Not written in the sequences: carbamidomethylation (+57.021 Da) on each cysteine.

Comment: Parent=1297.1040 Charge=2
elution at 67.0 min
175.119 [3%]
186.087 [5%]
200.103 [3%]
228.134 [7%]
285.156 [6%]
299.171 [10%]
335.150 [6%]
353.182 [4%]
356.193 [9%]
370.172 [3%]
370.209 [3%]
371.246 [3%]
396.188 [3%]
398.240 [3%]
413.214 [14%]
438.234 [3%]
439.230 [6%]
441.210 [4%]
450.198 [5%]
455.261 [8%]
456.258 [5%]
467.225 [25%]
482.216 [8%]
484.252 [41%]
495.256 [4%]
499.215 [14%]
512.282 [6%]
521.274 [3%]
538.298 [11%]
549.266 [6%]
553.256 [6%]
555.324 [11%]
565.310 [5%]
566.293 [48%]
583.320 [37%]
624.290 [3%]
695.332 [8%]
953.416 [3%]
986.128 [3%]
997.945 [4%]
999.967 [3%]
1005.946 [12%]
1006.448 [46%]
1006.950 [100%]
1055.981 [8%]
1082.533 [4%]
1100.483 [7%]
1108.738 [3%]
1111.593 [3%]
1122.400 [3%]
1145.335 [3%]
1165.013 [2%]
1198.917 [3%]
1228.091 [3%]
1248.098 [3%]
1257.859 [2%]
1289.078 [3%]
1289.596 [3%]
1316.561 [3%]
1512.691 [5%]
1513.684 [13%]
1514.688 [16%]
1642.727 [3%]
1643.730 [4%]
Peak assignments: 175.119 = y1, 186.087 = b2, 200.103 = int QA, 228.134 = int VQ, 285.156 = b3, 299.171 = int VQA, 335.150 = y2, 370.172 = int PGTN, 396.188 = b4-NH3, 398.240 = int VQAV, 413.214 = b4, 456.258 = a5, 467.225 = b5-NH3, 482.216 = y3, 484.252 = b5, 499.215 = int PGTNE, 553.256 = y4, 555.324 = a6, 565.310 = b6-H2O, 566.293 = b6-NH3, 583.320 = b6, 624.290 = y5, 695.332 = y6, 953.416 = y8, 1005.946 = y18^2+, 1100.483 = y9, 1316.561 = y11, 1512.691 = y13
Peptide call: ANVQAVPGTNEPVTDFEEAAAFCR
How sure: 99%
Next best: none close
Mods: only the fixed ones | Formula: C111H169N31O39S | Calculated monoisotopic mass: 2592.1915 Da | Error: +0.8 ppm | Protein match: pyruvate carboxylase (TGME49_284190, S8F846) | Protein positions: 335-358 | Taxon: Toxoplasma gondii | Residues whose order the peaks leave open: A1-N2, P7-E11, P12-V13, T14-D15

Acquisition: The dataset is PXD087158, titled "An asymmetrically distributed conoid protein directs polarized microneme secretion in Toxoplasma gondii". The sample was prepared from Toxoplasma gondii ME49. The digestion used trypsin.